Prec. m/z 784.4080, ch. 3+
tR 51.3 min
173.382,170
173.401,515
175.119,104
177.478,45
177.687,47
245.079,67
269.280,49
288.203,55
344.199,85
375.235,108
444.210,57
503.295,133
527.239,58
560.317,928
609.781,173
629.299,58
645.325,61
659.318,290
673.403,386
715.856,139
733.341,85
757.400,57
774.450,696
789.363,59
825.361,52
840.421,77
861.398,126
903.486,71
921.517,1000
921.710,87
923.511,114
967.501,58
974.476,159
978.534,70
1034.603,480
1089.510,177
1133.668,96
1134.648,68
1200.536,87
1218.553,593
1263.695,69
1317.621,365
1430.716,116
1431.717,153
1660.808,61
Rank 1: PASTSTTSGALDEVLFTLGQSLR (confidence 99%)
Elemental formula: C101H167N27O37
Bonds covered: 15 of 22
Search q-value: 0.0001
From protein: MarR family protein (FEAC_28320, A0A0D8FT45)
Location: 2-24
Organism: Ferrimicrobium acidiphilum
Observed mass: 2350.202 Da
Peak labels:
175.119: y1+
288.203: y2+
375.235: y3+
503.295: y4+
560.317: y5+
673.403: y6+
774.450: y7+
921.517: y8+
1034.603: y9+
1133.668: y10+
444.210: b5+
733.341: b8+
861.398: b10+
974.476: b11+
1089.510: b12+
1218.553: b13+
1317.621: b14+
1430.716: b15+
1200.536: b13-H2O+
1660.808: b17-H2O+
245.079: int. DE
1431.717: b15+ iso1

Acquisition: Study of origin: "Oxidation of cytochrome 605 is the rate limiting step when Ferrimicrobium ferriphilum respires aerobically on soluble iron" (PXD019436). In terms of species, the sample is from Ferrimicrobium acidiphilum DSM 19497. Recorded for this sample: run type: fraction series; strain: DSM 19497; material: cells; fraction: basic reverse phase fraction 04. Proteolytic enzyme: trypsin. Data were collected with HCD fragmentation on Orbitrap Fusion.